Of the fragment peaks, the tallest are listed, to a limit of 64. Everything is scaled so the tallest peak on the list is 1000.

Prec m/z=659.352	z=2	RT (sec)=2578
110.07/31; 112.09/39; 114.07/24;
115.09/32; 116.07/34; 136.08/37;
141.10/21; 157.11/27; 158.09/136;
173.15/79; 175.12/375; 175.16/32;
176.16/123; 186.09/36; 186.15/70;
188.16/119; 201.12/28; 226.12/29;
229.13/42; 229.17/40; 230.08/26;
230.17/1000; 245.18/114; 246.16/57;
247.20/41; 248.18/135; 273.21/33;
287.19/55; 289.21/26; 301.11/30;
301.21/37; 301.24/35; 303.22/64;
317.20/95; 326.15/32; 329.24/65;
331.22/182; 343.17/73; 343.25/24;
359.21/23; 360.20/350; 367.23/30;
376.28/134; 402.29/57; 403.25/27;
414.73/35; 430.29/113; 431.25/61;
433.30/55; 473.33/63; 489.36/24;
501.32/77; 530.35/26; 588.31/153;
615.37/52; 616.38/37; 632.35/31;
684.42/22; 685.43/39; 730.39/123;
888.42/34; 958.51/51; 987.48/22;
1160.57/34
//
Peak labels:
175.12 → y1 +R
246.16 → y2 +A
360.20 → y3 +N
588.31 → y5 +LD
888.42 → y8 +AND
987.48 → y9 +V
331.22 → b1 +[TMT6plex]-T
430.29 → b2 +V
501.32 → b3 +A
615.37 → b4 +N
730.39 → b5 +D
958.51 → b7 +LD
157.11 → y1-H2O
158.09 → y1-NH3
229.13 → y2-NH3
343.17 → y3-NH3
303.22 → a1
402.29 → a2
473.33 → a3
301.11 → AND internal
112.09 → R-NH3 immonium
230.17 → tag ion
Peptide call: [TMT6plex]-TVANDLDNAR (prob. 99%)
Modifications: a TMT 6/10/11-plex tag on the N-terminus; Monoisotopic mass: 1316.6887 Da; Matched intensity: 61%; Bonds covered: 8 of 9

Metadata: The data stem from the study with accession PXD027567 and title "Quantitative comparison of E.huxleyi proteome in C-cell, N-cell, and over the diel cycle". The sample analysed here came from Emiliania huxleyi. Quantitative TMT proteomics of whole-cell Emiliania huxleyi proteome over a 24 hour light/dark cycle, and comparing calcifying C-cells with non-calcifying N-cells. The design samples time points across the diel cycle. Peptides were generated by digestion with trypsin. The spectra come from Q Exactive HF, and fragmentation was by HCD.